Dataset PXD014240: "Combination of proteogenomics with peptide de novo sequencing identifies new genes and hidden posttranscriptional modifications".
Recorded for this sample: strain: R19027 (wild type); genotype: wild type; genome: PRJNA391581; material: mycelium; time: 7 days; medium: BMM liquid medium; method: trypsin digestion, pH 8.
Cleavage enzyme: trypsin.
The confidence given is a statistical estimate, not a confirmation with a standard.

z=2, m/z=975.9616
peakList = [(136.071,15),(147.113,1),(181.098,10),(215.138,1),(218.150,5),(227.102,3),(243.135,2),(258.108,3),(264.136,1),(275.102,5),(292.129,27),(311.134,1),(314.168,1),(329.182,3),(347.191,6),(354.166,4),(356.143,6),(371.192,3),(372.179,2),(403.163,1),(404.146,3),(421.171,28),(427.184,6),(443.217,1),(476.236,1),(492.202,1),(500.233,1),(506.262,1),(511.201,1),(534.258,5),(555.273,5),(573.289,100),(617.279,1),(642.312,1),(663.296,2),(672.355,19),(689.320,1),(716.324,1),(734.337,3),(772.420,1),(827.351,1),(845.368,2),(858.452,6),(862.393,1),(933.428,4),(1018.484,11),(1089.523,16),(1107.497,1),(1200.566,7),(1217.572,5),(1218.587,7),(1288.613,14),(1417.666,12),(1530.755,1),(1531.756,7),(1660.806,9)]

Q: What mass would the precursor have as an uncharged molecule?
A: First m/z − 1.00728, then × 2: 1949.909 Da.

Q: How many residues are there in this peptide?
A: 17 residues.

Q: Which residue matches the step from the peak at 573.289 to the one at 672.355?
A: Peak-to-peak difference 99.066; matches valine (V), residue mass 99.068.

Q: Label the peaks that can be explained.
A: y1 +K at 147.113, y2 +A at 218.150, y3 +E at 347.191, y4 +E at 476.236, y5 +P at 573.289, y6 +V at 672.355, y8 +SV at 858.452, y9 +C[+57.0215] at 1018.484, y10 +A at 1089.523, y11 +Q at 1217.572, y12 +A at 1288.613, y13 +E at 1417.666, y14 +I at 1530.755, b2 +YQ at 292.129, b3 +E at 421.171, b4 +I at 534.258, b5 +E at 663.296, b6 +A at 734.337, b7 +Q at 862.393, b8 +A at 933.428, y3-H2O at 329.182, y5-H2O at 555.273, y11-NH3 at 1200.566, b2-NH3 at 275.102, b3-H2O at 403.163, b3-NH3 at 404.146, b6-H2O at 716.324, b7-NH3 at 845.368, a2 at 264.136, a4 at 506.262, int EI-CO at 215.138, int PE at 227.102, int EI at 243.135, int QE at 258.108, int IEA at 314.168, int EIE-H2O at 354.166, int PEE at 356.143, int QEI at 371.192, int EIE at 372.179, int PEEA at 427.184, int EIEA at 443.217, int QEIE at 500.233

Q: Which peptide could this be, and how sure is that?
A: YQEIEAQAC[+57.0215]SVVPEEAK
Posterior probability: 0.99
Other candidates: none

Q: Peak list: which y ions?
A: y1, y2, y3, y4, y5, y6, y8, y9, y10, y11, y12, y13 and y14.